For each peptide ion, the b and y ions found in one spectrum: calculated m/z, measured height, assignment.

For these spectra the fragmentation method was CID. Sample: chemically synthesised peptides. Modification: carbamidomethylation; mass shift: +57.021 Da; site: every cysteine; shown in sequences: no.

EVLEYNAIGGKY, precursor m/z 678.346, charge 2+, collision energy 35
229.1183 = 8 b2;
310.1761 = 11 y2;
342.2024 = 5 b3;
367.1976 = 13 y3;
424.2191 = 100 y4;
443.2269 = 2 y8^2;
471.2449 = 11 b4;
507.7482 = 2 y9^2;
537.3031 = 31 y5;
564.2902 = 37 y10^2;
587.8088 = 17 b11^2;
608.3402 = 16 y6;
634.3083 = 10 b5;
722.3832 = 35 y7;
748.3512 = 6 b6;
819.3883 = 12 b7;
885.4465 = 77 y8;
932.4724 = 38 b8;
989.4938 = 10 b9;
1014.4891 = 42 y9;
1046.5153 = 16 b10;
1127.5731 = 38 y10;
1174.6102 = 12 b11

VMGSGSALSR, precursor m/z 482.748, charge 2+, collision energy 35
175.1190 = 1 y1;
231.1162 = 20 b2;
262.1510 = 3 y2;
288.1376 = 3 b3;
367.6932 = 2 y8^2;
375.2350 = 8 y3;
432.1911 = 2 b5;
433.2134 = 10 y9^2;
446.2722 = 4 y4;
533.3042 = 4 y5;
590.2603 = 13 b7;
677.3577 = 6 y7;
703.3444 = 3 b8;
734.3792 = 100 y8;
790.3763 = 1 b9;
865.4196 = 4 y9

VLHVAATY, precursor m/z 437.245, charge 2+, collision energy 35
182.0812 = 57 y1;
213.1598 = 2 b2;
283.1288 = 26 y2;
346.7081 = 7 b7^2;
350.2187 = 5 b3;
354.1660 = 5 y3;
425.2031 = 3 y4;
449.2871 = 4 b4;
520.3242 = 10 b5;
524.2715 = 3 y5;
591.3613 = 31 b6;
661.3304 = 3 y6;
692.4090 = 100 b7

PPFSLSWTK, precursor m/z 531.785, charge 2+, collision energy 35
195.1128 = 2 b2;
248.1605 = 5 y2;
342.1812 = 5 b3;
429.2133 = 2 b4;
434.2398 = 5 y3;
483.2582 = 100 y8^2;
521.2719 = 7 y4;
542.2973 = 3 b5;
629.3293 = 4 b6;
634.3559 = 7 y5;
721.3879 = 24 y6;
815.4086 = 5 b7;
868.4564 = 22 y7;
916.4564 = 10 b8;
965.5091 = 40 y8

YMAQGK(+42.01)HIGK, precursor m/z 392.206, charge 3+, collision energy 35
204.1343 = 1 y2;
295.1111 = 10 b2;
341.2057 = 3 y6^2;
366.1482 = 1 b3;
405.2350 = 2 y7^2;
440.7536 = 100 y8^2;
506.2738 = 29 y9^2;
681.4042 = 4 y6

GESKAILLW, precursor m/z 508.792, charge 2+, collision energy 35
187.0713 = 4 b2;
205.0972 = 50 y1;
318.1812 = 36 y2;
402.1983 = 2 b4;
406.7475 = 6 b8^2;
431.2653 = 17 y3;
473.2354 = 4 b5;
480.2816 = 1 y8^2;
544.3494 = 4 y4;
586.3195 = 26 b6;
615.3865 = 1 y5;
699.4036 = 40 b7;
743.4814 = 1 y6;
812.4876 = 100 b8;
830.5134 = 14 y7

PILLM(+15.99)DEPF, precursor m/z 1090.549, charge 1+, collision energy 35
392.1816 = 4 y3;
437.3122 = 4 b4;
584.3477 = 14 b5;
654.2440 = 3 y5;
699.3746 = 22 b6;
767.3280 = 9 y6;
828.4172 = 100 b7;
880.4121 = 5 y7;
925.4699 = 6 b8

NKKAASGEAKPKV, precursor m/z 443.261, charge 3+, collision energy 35
243.1452 = 11 b2;
257.1608 = 4 b5^2;
271.6867 = 28 y5^2;
329.1876 = 4 b7^2;
336.2080 = 9 y6^2;
343.2340 = 33 y3;
364.7187 = 54 y7^2;
371.2401 = 9 b3;
393.7089 = 17 b8^2;
408.2347 = 30 y8^2;
429.2274 = 11 b9^2;
471.3289 = 9 y4;
479.2718 = 52 y10^2;
493.2749 = 15 b10^2;
513.3143 = 4 b5;
541.8013 = 2 b11^2;
542.3661 = 39 y5;
543.3193 = 100 y11^2;
600.3464 = 9 b6;
605.8488 = 78 b12^2;
607.3668 = 28 y12^2;
671.4086 = 11 y6;
728.4301 = 17 y7;
786.4105 = 7 b8;
815.4622 = 4 y8;
857.4476 = 4 b9;
886.4993 = 2 y9;
985.5425 = 4 b10

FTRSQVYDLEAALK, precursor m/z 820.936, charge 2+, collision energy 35
260.1969 = 8 y2;
331.2340 = 8 y3;
402.2711 = 23 y4;
405.2245 = 5 b3;
492.2565 = 2 b4;
499.2405 = 5 b8^2;
531.3137 = 7 y5;
555.7825 = 5 b9^2;
575.3112 = 2 y10^2;
618.8271 = 2 y11^2;
620.3151 = 24 b5;
644.3978 = 55 y6;
655.8224 = 26 b11^2;
691.3409 = 20 b12^2;
696.8777 = 4 y12^2;
719.3835 = 15 b6;
747.4016 = 4 y13^2;
747.8830 = 4 b13^2;
759.4247 = 8 y7;
882.4468 = 16 b7;
922.4880 = 15 y8;
997.4738 = 100 b8;
1021.5565 = 6 y9;
1110.5579 = 18 b9;
1149.6150 = 2 y10;
1236.6471 = 12 y11;
1239.6005 = 44 b10;
1310.6376 = 23 b11;
1381.6747 = 57 b12;
1494.7587 = 45 b13

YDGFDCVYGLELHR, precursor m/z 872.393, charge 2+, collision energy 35
279.0975 = 2 b2;
312.1779 = 14 y2;
336.1190 = 7 b3;
425.2619 = 27 y3;
483.1874 = 5 b4;
554.3045 = 52 y4;
573.7899 = 11 y9^2;
598.2144 = 18 b5;
631.3033 = 14 y10^2;
667.3886 = 18 y5;
704.8375 = 2 y11^2;
724.4100 = 100 y6;
758.2450 = 7 b6;
785.3376 = 2 b13^2;
790.8618 = 5 y13^2;
857.3134 = 18 b7;
887.4734 = 100 y7;
986.5418 = 20 y8;
1020.3768 = 9 b8;
1146.5724 = 34 y9;
1190.4823 = 5 b10;
1261.5994 = 16 y10;
1319.5249 = 5 b11